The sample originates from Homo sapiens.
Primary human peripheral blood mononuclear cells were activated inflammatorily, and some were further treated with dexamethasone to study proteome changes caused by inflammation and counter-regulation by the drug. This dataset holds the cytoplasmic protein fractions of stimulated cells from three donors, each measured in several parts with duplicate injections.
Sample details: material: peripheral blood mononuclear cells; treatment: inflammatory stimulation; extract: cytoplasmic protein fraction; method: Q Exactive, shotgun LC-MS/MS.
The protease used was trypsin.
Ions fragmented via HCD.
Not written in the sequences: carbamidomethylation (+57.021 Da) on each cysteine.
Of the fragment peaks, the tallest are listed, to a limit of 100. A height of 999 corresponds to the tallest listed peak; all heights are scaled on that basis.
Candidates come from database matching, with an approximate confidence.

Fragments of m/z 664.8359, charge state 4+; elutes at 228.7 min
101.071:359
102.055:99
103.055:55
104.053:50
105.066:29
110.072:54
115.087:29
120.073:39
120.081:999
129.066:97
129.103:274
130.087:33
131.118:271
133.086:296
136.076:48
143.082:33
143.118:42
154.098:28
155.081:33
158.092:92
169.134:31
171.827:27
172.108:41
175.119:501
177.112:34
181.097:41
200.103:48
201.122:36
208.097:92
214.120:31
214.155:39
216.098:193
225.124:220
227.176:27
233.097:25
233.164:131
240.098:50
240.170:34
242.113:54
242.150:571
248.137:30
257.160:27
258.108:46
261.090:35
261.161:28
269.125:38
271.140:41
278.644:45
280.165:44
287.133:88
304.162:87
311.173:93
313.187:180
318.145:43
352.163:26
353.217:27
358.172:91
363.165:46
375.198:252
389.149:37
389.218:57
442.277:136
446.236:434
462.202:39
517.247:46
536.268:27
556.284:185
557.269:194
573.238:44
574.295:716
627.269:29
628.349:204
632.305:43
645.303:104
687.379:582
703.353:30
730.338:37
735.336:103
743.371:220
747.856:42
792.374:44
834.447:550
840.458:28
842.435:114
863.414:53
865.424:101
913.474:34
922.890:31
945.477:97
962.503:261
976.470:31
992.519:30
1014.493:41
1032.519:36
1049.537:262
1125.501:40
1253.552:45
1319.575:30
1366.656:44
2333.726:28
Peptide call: IQASTMAFKQMEQISQFLQAAER (prob. 99%)
Molecular formula: C115H186N32O36S2; Calculated mass: 2655.3149 Da; Precursor error: -0.1 ppm; Matched intensity: 69%; Measured neutral mass: 2655.314 Da; Residues whose order the peaks leave open: I1-Q2, S4-M6, A7-E12
Matched peaks: 101.071 Imm-Q, 102.055 Imm-E, 104.053 Imm-M, 115.087 internal-AA-CO, 120.081 Imm-F, 143.082 internal-AA, 158.092 y1-NH3, 172.108 internal-QA-CO, 175.119 y1, 200.103 internal-QA, 201.122 internal-IS, 214.155 a2, 216.098 internal-SQ, 225.124 b2-NH3, 233.097 internal-TM, 233.164 internal-FL-CO, 240.098 internal-EQ-H2O, 242.150 b2, 257.160 internal-KQ, 258.108 internal-EQ, 261.090 internal-ME, 261.161 internal-FL, 271.140 internal-QAA, 278.644 y5-H2O^2, 287.133 y2-NH3, 304.162 y2, 313.187 b3, 358.172 y3-NH3, 363.165 internal-SQF, 375.198 y3, 389.149 internal-QME, 389.218 internal-QFL, 446.236 y4, 517.247 internal-KQME, 556.284 y5-H2O, 557.269 y5-NH3, 574.295 y5, 632.305 b6, 687.379 y6, 747.856 b13^2, 834.447 y7, 945.477 y8-NH3, 962.503 y8, 976.470 b17-H2O^2, 1032.519 y9-NH3, 1049.537 y9, 1366.656 b12